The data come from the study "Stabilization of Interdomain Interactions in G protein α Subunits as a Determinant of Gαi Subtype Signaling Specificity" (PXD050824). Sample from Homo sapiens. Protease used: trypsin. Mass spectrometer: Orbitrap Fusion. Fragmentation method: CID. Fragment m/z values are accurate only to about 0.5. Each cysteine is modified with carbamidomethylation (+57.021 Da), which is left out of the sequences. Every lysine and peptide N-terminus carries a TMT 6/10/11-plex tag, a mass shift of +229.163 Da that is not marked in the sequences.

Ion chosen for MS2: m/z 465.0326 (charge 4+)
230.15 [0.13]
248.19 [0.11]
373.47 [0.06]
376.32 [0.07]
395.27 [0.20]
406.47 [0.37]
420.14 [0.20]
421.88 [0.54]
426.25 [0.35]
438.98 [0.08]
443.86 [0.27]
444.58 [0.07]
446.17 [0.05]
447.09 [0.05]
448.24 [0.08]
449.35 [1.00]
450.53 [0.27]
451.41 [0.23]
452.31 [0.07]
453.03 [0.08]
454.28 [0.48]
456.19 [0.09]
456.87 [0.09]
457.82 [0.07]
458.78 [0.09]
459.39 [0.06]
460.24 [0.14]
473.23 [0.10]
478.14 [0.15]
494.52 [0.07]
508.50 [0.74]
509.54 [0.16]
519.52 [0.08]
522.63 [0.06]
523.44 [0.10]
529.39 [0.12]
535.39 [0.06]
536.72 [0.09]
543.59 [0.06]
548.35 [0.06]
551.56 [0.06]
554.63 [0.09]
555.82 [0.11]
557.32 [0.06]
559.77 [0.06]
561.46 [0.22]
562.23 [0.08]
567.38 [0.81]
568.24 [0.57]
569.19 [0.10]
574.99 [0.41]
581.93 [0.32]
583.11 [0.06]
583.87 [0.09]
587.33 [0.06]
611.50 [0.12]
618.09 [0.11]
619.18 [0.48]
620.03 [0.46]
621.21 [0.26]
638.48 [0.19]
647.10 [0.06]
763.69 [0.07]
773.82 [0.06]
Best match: TTKPEFLRPGPR
ID confidence: 95%
Competing matches: none in contention
PTMs: only the fixed ones
Calculated mass: 1856.1038 Da
Precursor mass error: -1.3 ppm
Explained intensity: 22%
Bonds covered: 6 of 11
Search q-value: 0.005
Source protein: Girdin (CCDC88A, Q3V6T2)
Protein's organism: Homo sapiens
Fragment assignments:
395.27 → b3(2+)
421.88 → y7(2+)
426.25 → y4
443.86 → b4(2+)
508.50 → b5(2+)
581.93 → b6(2+)
638.48 → b7(2+)